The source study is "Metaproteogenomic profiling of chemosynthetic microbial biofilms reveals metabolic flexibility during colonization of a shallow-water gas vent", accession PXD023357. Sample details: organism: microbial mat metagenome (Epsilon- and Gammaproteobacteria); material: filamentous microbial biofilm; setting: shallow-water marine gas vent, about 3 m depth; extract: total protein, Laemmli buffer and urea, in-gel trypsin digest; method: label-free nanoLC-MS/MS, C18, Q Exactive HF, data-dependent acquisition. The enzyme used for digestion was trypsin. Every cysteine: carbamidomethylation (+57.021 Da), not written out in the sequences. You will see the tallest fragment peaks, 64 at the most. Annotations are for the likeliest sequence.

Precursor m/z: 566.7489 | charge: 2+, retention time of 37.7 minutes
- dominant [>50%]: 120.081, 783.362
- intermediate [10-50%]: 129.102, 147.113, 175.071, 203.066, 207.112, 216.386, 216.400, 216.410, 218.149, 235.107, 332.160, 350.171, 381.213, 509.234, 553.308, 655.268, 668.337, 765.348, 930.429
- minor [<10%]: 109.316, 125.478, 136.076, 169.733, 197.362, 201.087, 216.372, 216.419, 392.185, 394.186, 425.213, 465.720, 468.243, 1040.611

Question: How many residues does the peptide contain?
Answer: Number of residues: 9.

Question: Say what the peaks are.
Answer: 120.081 Imm-F; 783.362 y6; 553.308 y4; 668.337 y5; 175.071 a2; 129.102 y1-H2O; 930.429 y7; 203.066 b2; 147.113 y1; 509.234 y8²⁺; 235.107 internal SF; 765.348 y6-H2O; 207.112 internal SF-CO; 392.185 y6²⁺; 465.720 y7²⁺; 136.076 Imm-Y

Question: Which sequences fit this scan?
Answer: DSFDDSYRK 99%

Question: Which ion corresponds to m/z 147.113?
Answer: The peak at m/z 147.113 is y1: the last residue (K), charge 1+.

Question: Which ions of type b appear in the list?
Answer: b2.

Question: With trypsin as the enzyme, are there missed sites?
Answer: Cleavage did not occur after R8; the total is 1.